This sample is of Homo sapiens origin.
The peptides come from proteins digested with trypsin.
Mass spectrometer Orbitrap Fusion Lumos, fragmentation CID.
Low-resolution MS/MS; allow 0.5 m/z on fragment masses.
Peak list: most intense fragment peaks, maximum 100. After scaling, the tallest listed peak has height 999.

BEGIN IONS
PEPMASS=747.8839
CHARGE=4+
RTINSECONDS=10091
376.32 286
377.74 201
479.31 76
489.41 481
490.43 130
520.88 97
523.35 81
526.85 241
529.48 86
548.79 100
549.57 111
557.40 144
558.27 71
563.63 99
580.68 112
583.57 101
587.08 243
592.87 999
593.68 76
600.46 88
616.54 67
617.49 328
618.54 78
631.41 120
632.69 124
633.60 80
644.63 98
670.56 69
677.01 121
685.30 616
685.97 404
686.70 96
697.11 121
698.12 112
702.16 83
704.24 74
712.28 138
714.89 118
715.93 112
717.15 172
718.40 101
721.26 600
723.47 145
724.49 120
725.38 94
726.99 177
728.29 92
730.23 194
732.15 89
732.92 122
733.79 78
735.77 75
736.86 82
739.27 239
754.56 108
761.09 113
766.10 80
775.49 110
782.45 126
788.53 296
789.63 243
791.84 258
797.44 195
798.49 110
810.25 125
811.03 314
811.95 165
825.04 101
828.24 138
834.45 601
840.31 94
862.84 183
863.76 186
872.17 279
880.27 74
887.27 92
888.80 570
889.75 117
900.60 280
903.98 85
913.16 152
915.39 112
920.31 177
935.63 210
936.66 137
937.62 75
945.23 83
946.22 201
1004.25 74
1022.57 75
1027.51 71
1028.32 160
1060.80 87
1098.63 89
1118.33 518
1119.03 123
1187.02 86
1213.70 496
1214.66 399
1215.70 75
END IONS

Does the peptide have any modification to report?
Yes (a TMT 6/10/11-plex tag on the N-terminus, carbamidomethylation on C4 and a TMT 6/10/11-plex tag on K22).

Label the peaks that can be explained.
376.32: y1
489.41: y2
617.49: y3
754.56: y4
721.26: y11^2
840.31: y13^2
888.80: y14^2
946.22: y15^2
1027.51: y16^2
557.40: b3
788.53: b5
935.63: b6
1098.63: b7
1213.70: b8
1004.25: b16^2
1060.80: b17^2
1118.33: b18^2
834.45: b20^3
600.46: y3-17
1022.57: y7-17
490.43: y2 13C
558.27: b3 13C
618.54: y3 13C
936.66: b6 13C
1214.66: b8 13C

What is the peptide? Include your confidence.
[+229.1629]-VLDC[+57.0215]AFYDPTHAWSGGLDHQLK[+229.1629] (prob. 99%)

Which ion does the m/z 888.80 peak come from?
Ion y14^2 is the peak at m/z 888.80: the last 14 residues (PTHAWSGGLDHQLK), charge 2+.

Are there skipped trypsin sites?
None were missed.

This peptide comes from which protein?
Mitotic checkpoint protein BUB3 (BUB3, O43684), residues 59 to 80.